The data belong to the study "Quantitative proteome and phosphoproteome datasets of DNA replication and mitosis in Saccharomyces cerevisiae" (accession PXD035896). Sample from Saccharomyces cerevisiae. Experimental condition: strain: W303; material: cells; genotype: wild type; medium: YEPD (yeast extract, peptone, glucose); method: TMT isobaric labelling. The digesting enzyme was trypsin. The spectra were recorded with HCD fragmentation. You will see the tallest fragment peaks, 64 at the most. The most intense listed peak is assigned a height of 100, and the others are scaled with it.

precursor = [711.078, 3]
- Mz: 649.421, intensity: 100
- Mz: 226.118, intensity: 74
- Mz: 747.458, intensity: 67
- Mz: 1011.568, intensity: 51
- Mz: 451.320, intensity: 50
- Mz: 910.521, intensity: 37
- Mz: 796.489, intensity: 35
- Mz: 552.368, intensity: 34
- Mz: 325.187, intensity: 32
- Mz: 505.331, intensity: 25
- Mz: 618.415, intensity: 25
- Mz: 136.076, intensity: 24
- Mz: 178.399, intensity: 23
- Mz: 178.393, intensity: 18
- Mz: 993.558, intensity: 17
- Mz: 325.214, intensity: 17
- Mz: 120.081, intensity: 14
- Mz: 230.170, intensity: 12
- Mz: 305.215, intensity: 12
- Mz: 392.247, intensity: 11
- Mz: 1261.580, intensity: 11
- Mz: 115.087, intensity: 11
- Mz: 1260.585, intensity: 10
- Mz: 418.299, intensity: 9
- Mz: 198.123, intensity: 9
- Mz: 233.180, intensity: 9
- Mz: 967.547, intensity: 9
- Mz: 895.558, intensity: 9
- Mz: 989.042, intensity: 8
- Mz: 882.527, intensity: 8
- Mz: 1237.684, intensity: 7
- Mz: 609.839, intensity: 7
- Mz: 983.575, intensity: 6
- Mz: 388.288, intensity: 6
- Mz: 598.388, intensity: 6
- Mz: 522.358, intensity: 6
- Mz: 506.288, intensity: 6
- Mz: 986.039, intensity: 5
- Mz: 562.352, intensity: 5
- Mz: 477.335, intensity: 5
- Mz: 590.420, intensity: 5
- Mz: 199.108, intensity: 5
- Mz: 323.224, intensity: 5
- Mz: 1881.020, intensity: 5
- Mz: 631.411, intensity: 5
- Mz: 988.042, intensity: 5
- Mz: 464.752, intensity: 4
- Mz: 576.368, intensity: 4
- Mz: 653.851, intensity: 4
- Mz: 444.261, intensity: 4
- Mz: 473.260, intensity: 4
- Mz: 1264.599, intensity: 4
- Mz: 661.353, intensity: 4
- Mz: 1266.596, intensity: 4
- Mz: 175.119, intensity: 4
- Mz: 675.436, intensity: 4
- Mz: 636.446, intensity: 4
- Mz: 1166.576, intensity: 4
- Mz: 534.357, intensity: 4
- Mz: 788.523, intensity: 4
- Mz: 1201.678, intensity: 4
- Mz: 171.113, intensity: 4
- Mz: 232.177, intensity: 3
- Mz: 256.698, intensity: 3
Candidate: [TMTpro]-SLLEYTPQVFPTK[TMTpro] - 99%
Mods: a TMTpro tag on the N-terminus and a TMTpro tag on K13
Chemical formula: C88[13C]14H161N17[15N]4O27
Share of listed intensity explained: 74%
Bonds covered: 11 of 12
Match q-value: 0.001
Species: Saccharomyces cerevisiae
Order not shown by the fragments: P7-Q8
Peaks accounted for: 120.081 -> immonium F, 136.076 -> immonium Y, 171.113 -> int. TP-CO, 198.123 -> int. PQ-CO, 199.108 -> int. TP, 226.118 -> int. PQ, 305.215 -> cleaved tag, 325.187 -> int. PQV, 325.214 -> y3++, 392.247 -> b1, 451.320 -> y1, 477.335 -> a2, 505.331 -> b2, 534.357 -> y2-H2O, 552.368 -> y2, 590.420 -> a3, 618.415 -> b3, 631.411 -> y3-H2O, 649.421 -> y3, 747.458 -> b4, 796.489 -> y4, 882.527 -> a5, 895.558 -> y5, 910.521 -> b5, 983.575 -> a6, 993.558 -> b6-H2O, 1011.568 -> b6